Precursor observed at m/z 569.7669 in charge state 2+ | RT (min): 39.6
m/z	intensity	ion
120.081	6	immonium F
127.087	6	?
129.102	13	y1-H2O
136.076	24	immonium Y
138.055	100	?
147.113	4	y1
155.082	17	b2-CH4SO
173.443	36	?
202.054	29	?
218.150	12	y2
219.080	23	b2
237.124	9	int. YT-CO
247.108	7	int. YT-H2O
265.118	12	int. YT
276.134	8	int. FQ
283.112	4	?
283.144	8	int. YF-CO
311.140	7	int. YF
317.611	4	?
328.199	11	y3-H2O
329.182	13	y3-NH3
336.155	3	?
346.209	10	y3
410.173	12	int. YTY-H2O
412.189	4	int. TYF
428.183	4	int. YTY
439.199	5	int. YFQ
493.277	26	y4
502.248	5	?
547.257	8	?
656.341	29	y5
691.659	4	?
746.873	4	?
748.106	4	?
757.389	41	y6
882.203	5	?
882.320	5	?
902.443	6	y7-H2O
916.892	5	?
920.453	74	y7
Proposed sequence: AM(+15.99)YTYFQAK
Conf.: 99%
Modifications: oxidation on M2; Chemical formula: C53H75N11O15S; Calculated mass: 1137.5165 Da; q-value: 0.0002; Taxon: Homo sapiens; Observed mass: 1137.519 Da

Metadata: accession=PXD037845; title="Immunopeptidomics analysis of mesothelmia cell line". Biological source: Homo sapiens. No protease was used to prepare these peptides. Spectra from Orbitrap Fusion.